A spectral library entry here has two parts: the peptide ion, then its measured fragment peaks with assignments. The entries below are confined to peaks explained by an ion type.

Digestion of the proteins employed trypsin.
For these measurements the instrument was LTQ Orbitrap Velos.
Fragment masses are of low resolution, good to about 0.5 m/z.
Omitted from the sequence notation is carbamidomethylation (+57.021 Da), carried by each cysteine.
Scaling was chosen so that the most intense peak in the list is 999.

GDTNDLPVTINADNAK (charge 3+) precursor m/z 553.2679
<388.28, 127> = b4
<423.77, 166> = y8^2
<447.27, 108> = y4
<503.39, 138> = b5
<518.33, 209> = y5
<521.90, 999> = y10^2
<578.44, 92> = y11^2
<616.27, 429> = b6
<617.35, 101> = b6 13C
<632.34, 392> = y6
<633.37, 101> = y6 13C
<745.45, 100> = y7
<812.35, 93> = b8
Confidence in the match: 0.99

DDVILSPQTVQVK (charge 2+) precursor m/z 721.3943
<330.12, 206> = b3
<415.21, 127> = a4
<443.22, 337> = b4
<556.30, 581> = b5
<574.36, 128> = y5
<625.34, 135> = b6-H2O
<643.35, 376> = b6
<799.44, 655> = y7
<800.46, 133> = y7 13C
<886.45, 999> = y8
<887.44, 183> = y8 13C
<999.53, 630> = y9
<1000.57, 153> = y9 13C
<1068.49, 176> = b10
<1295.59, 131> = b12
Confidence in the match: 0.99

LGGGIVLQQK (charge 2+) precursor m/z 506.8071
<285.29, 119> = b4
<370.40, 261> = a5
<398.43, 274> = b5
<403.39, 161> = y3
<516.44, 377> = y4
<610.56, 220> = b7
<615.49, 999> = y5
<616.53, 153> = y5 13C
<728.57, 119> = y6
<842.58, 169> = y8
<899.59, 118> = y9
Confidence in the match: 0.99